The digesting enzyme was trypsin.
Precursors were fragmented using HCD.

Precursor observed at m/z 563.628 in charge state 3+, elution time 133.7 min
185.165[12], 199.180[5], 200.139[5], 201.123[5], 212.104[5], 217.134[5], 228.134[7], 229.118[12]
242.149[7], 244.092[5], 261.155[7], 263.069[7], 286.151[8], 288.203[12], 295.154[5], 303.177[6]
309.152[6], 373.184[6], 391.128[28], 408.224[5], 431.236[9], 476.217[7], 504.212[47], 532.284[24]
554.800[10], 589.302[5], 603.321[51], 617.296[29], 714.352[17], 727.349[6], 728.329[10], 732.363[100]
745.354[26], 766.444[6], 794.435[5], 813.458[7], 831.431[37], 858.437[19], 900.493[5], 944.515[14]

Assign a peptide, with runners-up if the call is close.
{"M[Oxidation]DQLIQLVEATQQR": 0.99}

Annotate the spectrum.
* 732.363 = y6
* 603.321 = y5
* 504.212 = b4
* 831.431 = y7
* 617.296 = b5
* 391.128 = b3
* 745.354 = b6
* 532.284 = y4
* 858.437 = b7
* 714.352 = y6-H2O
* 944.515 = y8
* 229.118 = internal-VE
* 728.329 = b6-NH3
* 431.236 = y3
* 286.151 = y2-NH3
* 242.149 = internal-QL
* 476.217 = a4
* 263.069 = b2
* 303.177 = y2
* 727.349 = b6-H2O
* 589.302 = a5
* 794.435 = b7-CH4SO
* 201.123 = internal-VE-CO
* 244.092 = internal-DQ

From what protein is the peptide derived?
Large ribosomal subunit protein bL19 (rplS, Q8KD91), residues 1 to 14.

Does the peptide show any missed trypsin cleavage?
Missed sites: 0.